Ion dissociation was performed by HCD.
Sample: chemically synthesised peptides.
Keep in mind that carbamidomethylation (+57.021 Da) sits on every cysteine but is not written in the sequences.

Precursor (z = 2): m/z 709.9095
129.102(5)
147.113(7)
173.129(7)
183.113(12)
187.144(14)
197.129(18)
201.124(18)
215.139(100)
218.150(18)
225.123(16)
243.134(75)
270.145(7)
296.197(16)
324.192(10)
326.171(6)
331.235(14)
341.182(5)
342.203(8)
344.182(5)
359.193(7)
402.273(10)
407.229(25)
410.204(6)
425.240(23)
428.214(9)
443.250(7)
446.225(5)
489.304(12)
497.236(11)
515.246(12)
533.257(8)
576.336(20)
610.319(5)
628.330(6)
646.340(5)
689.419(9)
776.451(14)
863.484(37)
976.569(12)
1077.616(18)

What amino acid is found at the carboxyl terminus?
K (lysine).

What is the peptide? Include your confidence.
ELVTLSSLSSAIAK
Match probability: 99%

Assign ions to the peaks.
147.113 y1, 218.150 y2, 331.235 y3, 402.273 y4, 489.304 y5, 576.336 y6, 689.419 y7, 776.451 y8, 863.484 y9, 976.569 y10, 1077.616 y11, 243.134 b2, 342.203 b3, 443.250 b4, 129.102 y1-H2O, 201.124 y2-NH3, 225.123 b2-H2O, 324.192 b3-H2O, 425.240 b4-H2O, 215.139 a2, 359.193 LSSA internal

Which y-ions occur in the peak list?
y1, y2, y3, y4, y5, y6, y7, y8, y9, y10 and y11.

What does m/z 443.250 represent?
The peak at m/z 443.250 is b4: the first 4 residues (ELVT), charge 1+.